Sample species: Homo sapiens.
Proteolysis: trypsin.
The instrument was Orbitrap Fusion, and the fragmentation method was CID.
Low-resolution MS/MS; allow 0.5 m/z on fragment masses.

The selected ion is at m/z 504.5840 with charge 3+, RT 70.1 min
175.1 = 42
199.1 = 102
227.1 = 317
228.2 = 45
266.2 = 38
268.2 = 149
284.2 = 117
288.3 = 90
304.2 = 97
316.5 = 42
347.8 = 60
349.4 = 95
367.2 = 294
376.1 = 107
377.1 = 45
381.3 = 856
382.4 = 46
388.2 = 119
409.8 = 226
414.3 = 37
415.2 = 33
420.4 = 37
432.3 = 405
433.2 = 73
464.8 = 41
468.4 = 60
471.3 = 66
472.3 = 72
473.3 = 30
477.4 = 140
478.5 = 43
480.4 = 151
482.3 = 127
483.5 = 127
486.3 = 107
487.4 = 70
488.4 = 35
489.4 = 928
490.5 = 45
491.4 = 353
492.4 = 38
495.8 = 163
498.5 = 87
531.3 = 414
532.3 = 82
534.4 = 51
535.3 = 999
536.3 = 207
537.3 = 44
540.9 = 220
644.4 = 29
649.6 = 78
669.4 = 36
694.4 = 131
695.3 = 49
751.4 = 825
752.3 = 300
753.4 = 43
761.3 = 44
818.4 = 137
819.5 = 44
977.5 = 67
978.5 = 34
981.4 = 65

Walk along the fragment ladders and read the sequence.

The precursor ion at m/z 504.5840 carries charge 3+, so its neutral mass is 1510.730 Da.

The y ladder begins at 19.018 (water plus a proton) and is read from the C-terminus:
y1 175.1: +156.1 = R
y2 304.2: +129.1 = E
y3 432.3: +128.1 = Q
y4 531.3: +99.0 = V
y5 694.4: +163.1 = Y
y6 751.4: +57.0 = G
y8 977.5: +226.1 = a gap that fits E + P, or L/I + L/I (order open)
Between the last y ion and the whole peptide (MH+): 534.2 = a stretch that the mass alone does not identify

Beginning at a proton (1.007), read the b ions from the N-terminus:
b2 388.2: +387.2 = a gap that fits A + S, or G + T, after taking off the terminal +229.16 (order open)
b3 535.3: +147.1 = a gap consistent with F, or M(+15.99)
b5 761.3: +226.0 = a gap that fits E + P, or L/I + L/I (order open)
b6 818.4: +57.1 = G
b7 981.4: +163.0 = Y

Sequence with mass gaps: {387.2}{147.1}{226.0}GYVQER.

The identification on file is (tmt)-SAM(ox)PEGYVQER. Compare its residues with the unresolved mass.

387.2 = (tmt)-SA (calculated 387.232)
147.1 = M(ox) (calculated 147.035)
226.0 = PE (calculated 226.095)
Its calculated mass is 1510.729 Da, and the precursor gives 1510.730.

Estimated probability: 0.99
Assignments:
y1 175.1
y2 304.2
y3 432.3
y4 531.3
y4 2+ 266.2
y5 694.4
y5 2+ 347.8
y6 751.4
y6 2+ 376.1
y8 977.5
y8 2+ 489.4
b2 388.2
b3 535.3
b3 2+ 268.2
b5 761.3
b5 2+ 381.3
b6 818.4
b6 2+ 409.8
b7 981.4
b7 2+ 491.4
b8 2+ 540.9
b10 2+ 669.4
y3-H2O 414.3
y6-H2O 2+ 367.2
y8-H2O 2+ 480.4
b7-H2O 2+ 482.3
y3 isotope 433.2
y4 isotope 532.3
b3 isotope 536.3
y5 isotope 695.3
y6 isotope 752.3
b6 isotope 819.5
y8 isotope 978.5